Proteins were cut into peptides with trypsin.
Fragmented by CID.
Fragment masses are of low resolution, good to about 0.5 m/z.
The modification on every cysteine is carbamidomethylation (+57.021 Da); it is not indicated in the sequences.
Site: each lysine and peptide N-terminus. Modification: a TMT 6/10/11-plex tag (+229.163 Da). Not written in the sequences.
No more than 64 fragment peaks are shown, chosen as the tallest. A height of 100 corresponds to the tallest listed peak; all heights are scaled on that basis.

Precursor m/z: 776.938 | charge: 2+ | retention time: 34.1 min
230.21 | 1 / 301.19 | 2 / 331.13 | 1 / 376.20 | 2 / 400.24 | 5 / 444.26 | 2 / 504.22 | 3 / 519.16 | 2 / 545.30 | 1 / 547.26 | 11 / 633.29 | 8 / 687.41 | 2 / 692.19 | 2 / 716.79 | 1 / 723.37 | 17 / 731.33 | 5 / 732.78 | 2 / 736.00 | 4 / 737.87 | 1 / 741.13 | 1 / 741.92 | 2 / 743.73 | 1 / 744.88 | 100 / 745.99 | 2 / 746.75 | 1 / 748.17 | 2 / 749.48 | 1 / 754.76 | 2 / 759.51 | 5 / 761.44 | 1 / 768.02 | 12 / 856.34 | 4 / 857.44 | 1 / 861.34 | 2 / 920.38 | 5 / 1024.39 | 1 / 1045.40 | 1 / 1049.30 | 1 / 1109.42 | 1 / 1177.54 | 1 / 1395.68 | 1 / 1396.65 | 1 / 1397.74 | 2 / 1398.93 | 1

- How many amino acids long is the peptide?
  Residues: 9.

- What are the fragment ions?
  - y1+, 376.20
- y2+, 504.22
- y3+, 633.29
- y4-NH3+, 731.33
- precursor-H2O++, 768.02
- b6+, 920.38
- b8+, 1177.54

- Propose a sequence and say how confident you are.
  TITM[Oxidation]LDEQK
Confidence: high, 99%

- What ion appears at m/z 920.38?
  The ion observed at m/z 920.38 is b6+. It represents the first 6 residues (TITMLD), charge 1+.

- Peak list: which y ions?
  y1, y2 and y3.